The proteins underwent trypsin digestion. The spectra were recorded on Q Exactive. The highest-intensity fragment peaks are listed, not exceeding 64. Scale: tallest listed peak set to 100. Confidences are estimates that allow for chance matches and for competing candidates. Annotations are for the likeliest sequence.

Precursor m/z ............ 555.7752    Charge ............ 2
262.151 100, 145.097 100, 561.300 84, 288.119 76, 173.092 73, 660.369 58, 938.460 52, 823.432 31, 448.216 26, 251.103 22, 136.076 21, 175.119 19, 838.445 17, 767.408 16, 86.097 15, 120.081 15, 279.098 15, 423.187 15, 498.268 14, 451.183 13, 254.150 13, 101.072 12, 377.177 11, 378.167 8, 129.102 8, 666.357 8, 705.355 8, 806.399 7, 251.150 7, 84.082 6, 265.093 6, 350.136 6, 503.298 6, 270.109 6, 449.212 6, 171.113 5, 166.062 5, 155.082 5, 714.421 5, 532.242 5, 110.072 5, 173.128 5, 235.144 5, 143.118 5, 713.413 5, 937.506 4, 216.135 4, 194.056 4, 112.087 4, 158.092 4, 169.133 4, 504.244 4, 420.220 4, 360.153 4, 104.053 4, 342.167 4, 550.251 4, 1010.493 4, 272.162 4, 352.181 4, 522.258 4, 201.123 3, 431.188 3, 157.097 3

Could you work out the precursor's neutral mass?
First m/z − 1.00728, then × 2: 1109.536 Da.

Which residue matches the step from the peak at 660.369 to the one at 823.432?
A difference of 163.063 is observed; it matches tyrosine (Y), residue mass 163.063.

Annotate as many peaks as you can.
175.12 [y1 +R], 262.15 [y2 +S], 377.18 [y3 +D], 448.22 [y4 +A], 561.30 [y5 +I], 660.37 [y6 +V], 823.43 [y7 +Y], 938.46 [y8 +D], 173.09 [b2 +TA], 288.12 [b3 +D], 451.18 [b4 +Y], 550.25 [b5 +V], 158.09 [y1-NH3], 360.15 [y3-NH3], 431.19 [y4-NH3], 806.40 [y7-NH3], 155.08 [b2-H2O], 270.11 [b3-H2O], 532.24 [b5-H2O], 145.10 [a2], 423.19 [a4], 522.26 [a5], 251.10 [int DY-CO], 279.10 [int DY], 350.14 [int ADY], 378.17 [int DYV], 86.10 [Imm-L/I], 112.09 [Imm-R-NH3], 136.08 [Imm-Y]

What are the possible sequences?
TADYVIADSR
Assignment confidence: high, 99%
Not ruled out: nothing close
Apparently also in the isolation window: ATVATYTINR (2+), giving 272.16 [b3], 503.30 [y4], 666.36 [y5], 767.41 [y6], 838.45 [y7], 937.51 [y8]